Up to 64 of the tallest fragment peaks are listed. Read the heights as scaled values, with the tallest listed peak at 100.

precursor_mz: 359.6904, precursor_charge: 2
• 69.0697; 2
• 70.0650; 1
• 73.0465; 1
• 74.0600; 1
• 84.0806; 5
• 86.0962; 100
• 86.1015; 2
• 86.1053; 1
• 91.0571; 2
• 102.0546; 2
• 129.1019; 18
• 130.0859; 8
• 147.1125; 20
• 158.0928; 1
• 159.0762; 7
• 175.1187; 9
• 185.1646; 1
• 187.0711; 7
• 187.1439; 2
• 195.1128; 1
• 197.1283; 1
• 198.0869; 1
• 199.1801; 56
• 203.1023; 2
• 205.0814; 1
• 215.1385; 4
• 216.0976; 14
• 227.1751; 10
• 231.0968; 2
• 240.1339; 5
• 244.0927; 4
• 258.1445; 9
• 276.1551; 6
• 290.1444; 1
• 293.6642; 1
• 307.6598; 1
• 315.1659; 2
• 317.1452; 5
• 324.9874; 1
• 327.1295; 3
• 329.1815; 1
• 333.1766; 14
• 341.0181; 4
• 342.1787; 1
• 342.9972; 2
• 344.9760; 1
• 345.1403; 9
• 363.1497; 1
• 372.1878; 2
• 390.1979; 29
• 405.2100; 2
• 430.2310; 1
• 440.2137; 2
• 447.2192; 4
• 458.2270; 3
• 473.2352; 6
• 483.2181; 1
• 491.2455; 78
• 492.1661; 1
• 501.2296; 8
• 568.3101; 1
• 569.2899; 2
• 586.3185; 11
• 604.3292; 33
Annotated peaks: immonium K-NH3 = 84.0806, immonium E = 102.0546, y1-H2O+ = 129.1019, y1-NH3+ = 130.0859, y1+ = 147.1125, y3-H2O+ = 315.1659, b3+ = 329.1815, y3+ = 333.1766, y4-H2O+ = 372.1878, y4+ = 390.1979, a5+ = 473.2352, b5-H2O+ = 483.2181, b5+ = 501.2296
Sequence: KAEGDAK 45% or GEKGAEK 15% or K[Acetyl]TGDGAK 10%

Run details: Recorded for this sample: organism: Saccharomyces cerevisiae. Protein cleavage by trypsin. The fragmentation method was HCD.